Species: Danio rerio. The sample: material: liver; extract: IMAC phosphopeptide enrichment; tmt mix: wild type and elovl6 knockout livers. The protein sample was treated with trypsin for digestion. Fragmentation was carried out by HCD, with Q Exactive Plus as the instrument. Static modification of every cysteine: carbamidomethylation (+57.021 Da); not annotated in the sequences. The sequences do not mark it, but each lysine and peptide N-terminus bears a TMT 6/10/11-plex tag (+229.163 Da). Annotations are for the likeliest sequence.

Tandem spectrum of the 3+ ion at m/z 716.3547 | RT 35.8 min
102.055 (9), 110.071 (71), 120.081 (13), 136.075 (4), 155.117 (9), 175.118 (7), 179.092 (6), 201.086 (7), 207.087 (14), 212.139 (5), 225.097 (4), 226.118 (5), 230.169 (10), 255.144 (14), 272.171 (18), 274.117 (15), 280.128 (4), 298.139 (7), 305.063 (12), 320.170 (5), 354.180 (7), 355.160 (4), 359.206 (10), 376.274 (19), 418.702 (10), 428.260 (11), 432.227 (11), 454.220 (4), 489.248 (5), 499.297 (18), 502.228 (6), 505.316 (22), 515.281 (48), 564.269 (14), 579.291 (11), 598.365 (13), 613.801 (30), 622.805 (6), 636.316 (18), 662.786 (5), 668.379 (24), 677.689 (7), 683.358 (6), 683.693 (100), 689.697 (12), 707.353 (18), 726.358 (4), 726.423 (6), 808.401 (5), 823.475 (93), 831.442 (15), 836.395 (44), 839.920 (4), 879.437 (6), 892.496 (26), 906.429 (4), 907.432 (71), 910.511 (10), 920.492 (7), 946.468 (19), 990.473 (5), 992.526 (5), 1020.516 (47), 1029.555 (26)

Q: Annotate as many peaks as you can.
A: y1 = 175.118 | y2 = 272.171 | y4 = 428.260 | y5 = 499.297 | y6 = 598.365 | y7 = 726.423 | y8 = 823.475 | y9 = 990.473 | y10^2 = 564.269 | b2 = 432.227 | b3 = 489.248 | b4 = 636.316 | b5 = 707.353 | b6 = 836.395 | b7 = 907.432 | b8 = 1020.516 | b9^2 = 579.291 | b10^2 = 662.786 | y2-17 = 255.144 | y9-98 = 892.496 | y10-98 = 1029.555 | y10-98^2 = 515.281 | b10-98^2 = 613.801 | b12-98^2 = 726.358 | b15-98^2 = 839.920 | a6 = 808.401 | a7 = 879.437 | a8 = 992.526 | precursor-98^3 = 683.693 | AE internal = 201.086 | PQ internal = 226.118 | HS[Phospho] internal = 305.063 | imm E = 102.055 | imm H = 110.071 | imm F = 120.081 | tag ion = 230.169

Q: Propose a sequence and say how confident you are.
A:
1. SDGFAEAIHS[Phospho]PQVAGVPR - 99%

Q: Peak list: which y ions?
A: y1, y2, y4, y5, y6, y7, y8, y9 and y10.

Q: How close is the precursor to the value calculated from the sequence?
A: With a calculated m/z of 716.3543, the error comes to +0.5 ppm.

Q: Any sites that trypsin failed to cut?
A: None.

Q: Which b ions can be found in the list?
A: b2, b3, b4, b5, b6, b7, b8, b9 and b10.